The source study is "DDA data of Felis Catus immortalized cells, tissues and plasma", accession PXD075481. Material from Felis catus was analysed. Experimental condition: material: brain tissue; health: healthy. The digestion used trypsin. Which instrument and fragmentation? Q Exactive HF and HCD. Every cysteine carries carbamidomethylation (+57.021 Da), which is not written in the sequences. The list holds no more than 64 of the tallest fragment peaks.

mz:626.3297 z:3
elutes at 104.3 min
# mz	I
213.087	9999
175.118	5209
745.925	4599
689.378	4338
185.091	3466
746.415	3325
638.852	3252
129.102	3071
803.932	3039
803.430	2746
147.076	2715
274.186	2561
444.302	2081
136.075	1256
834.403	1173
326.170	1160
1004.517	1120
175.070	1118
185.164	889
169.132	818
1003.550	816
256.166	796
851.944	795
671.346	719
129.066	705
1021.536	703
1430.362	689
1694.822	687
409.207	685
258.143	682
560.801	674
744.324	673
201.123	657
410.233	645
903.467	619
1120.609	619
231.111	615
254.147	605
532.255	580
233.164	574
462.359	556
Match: SSPDLTGVVAVYEDLRR, 99%
Chemical formula: C81H133N23O28; Monoisotopic mass: 1875.9690 Da; Explained intensity: 73%; Bond coverage: 9 of 16; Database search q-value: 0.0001; From protein: Target of myb1 membrane trafficking protein (TOM1, A0ABI7Z3R3); Protein positions: 130-146; Organism: Felis catus; Measured neutral mass: 1875.967 Da
Matched peaks:
mz,ion
175.118,y1 +R
444.302,y3 +LR
1021.536,y8
1120.609,y9 +V
560.801,y9++
638.852,y11++ +GV
689.378,y12++ +T
745.925,y13++ +L
803.430,y14++ +D
175.070,b2 +SS
851.944,b16++
671.346,y5-NH3
834.403,y6-NH3
1004.517,y8-NH3
147.076,a2
185.091,internal-SP
213.087,internal-PD
256.166,internal-GVV
258.143,internal-TGV
326.170,internal-PDL
136.075,imm(Y)
803.932,y14++ iso1